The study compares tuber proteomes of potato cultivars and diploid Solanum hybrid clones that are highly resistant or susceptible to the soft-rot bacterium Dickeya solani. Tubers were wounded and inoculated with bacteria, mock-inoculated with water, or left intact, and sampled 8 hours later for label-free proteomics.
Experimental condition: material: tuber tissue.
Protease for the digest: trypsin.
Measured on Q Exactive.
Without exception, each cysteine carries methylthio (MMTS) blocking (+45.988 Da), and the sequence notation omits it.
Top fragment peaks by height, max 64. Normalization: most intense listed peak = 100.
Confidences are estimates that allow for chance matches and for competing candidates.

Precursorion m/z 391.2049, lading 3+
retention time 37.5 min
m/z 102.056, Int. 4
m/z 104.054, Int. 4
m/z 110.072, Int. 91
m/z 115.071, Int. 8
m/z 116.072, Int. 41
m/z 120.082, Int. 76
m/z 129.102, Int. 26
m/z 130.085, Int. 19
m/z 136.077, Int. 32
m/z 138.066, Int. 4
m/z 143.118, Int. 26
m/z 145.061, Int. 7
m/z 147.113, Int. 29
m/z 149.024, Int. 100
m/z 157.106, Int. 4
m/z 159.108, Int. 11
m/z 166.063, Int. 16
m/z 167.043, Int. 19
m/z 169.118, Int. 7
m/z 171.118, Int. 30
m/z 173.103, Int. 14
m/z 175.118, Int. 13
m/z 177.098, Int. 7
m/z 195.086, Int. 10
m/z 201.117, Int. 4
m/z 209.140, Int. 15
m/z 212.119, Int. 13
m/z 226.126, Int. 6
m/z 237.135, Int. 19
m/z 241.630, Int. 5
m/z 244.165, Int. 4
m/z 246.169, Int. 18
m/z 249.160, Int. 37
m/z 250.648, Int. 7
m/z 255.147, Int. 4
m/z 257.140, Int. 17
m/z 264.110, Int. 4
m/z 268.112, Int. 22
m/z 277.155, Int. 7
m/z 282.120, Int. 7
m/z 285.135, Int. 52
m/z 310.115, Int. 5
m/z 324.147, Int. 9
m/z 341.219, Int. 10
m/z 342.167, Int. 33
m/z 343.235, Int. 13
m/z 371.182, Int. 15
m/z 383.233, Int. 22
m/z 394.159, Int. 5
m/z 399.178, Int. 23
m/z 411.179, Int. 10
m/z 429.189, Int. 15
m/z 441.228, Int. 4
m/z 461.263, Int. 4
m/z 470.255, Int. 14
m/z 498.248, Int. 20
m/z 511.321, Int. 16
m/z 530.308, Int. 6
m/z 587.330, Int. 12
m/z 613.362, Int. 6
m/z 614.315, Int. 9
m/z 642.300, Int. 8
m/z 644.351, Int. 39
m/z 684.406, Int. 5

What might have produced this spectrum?
FHGSVGGFHVK
P(correct): 0.99

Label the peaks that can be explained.
110.072: imm H; 120.082: imm F; 285.135: b(2)+; 644.351: y(6)+; 147.113: y(1)+; 129.102: y(1)-H2O+; 399.178: internal-GGFH; 130.085: y(1)-NH3+; 257.140: a(2)+; 429.189: b(4)+; 587.330: y(5)+; 411.179: b(4)-H2O+; 324.147: b(3)-H2O+; 642.300: b(7)+; 282.120: internal-HGS; 530.308: y(4)+; 264.110: internal-HGS-H2O

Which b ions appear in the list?
b2, b4 and b7.